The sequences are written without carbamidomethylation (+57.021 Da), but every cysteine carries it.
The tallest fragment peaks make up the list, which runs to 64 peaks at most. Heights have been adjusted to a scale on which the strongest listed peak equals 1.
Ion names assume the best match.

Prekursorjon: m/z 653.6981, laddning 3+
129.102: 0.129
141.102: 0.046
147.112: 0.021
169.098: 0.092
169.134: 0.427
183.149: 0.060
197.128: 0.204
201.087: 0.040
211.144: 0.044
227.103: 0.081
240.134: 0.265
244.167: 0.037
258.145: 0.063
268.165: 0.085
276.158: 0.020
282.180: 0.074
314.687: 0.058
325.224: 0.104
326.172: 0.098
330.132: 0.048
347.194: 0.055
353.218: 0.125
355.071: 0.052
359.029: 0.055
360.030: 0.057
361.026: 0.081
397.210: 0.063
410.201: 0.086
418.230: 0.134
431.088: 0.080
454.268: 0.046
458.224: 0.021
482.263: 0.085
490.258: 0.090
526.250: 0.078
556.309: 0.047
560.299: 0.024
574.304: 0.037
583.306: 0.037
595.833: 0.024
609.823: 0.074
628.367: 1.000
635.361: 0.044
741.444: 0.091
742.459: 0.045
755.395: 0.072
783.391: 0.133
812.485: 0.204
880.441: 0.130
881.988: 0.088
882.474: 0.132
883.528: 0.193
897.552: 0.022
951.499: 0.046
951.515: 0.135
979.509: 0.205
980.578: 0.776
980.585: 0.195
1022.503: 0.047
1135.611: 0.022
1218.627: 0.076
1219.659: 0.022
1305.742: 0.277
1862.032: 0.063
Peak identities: y6 at 628.367 | y10 at 980.578 | a2 at 169.134 | y13 at 1305.742 | int(PAA) at 240.134 | b9 at 979.509 | y8 at 812.485 | b2 at 197.128 | y9 at 883.528 | a9 at 951.515 | y4 at 418.230 | b8 at 880.441 | y1-H2O at 129.102 | int(PAAI) at 353.218 | int(PEV) at 326.172 | int(PA) at 169.098 | y7 at 741.444 | b9++ at 490.258 | y17++ at 881.988 | b3 at 268.165 | int(PIAAE) at 482.263 | int(PE) at 227.103 | b5 at 526.250 | b12 at 1218.627 | b12++ at 609.823 | int(AIP) at 282.180 | y18 at 1862.032 | y2-H2O at 258.145 | b4 at 397.210 | int(IP-CO) at 183.149 | y6++ at 314.687 | y3 at 347.194 | int(AEE) at 330.132 | int(KPEV) at 454.268 | int(PA-CO) at 141.102 | int(IP) at 211.144 | int(AE) at 201.087 | b11++ at 574.304 | y12-H2O++ at 595.833 | int(AEEK) at 458.224 | y1 at 147.112 | y2 at 276.158
Rank 1: PVAEEKPEVPAAIPIAAEK
How sure: 0.99
Formula: C89H147N21O28
Calculated mass: 1958.0724 Da
Matched intensity: 80%
Bonds covered: 16 of 18
Source protein: Neurofilament heavy polypeptide-like (LOC113499990, A0A7E5W7G3)
Species: Trichoplusia ni
Measured neutral mass: 1958.072 Da
Termini: one end was not made by the enzyme

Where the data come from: Species listed for the study: Spodoptera frugiperda and Trichoplusia ni. Recorded for this sample: strain: High Five; material: cells; extract: tryptic peptides, high pH reversed-phase prefractionated; method: MaxQuant Andromeda peak list, HCD FTMS. Proteins were subjected to digestion with trypsin. Peaks come from MaxQuant's processed lists, in which most multiply charged fragments are given as 1+.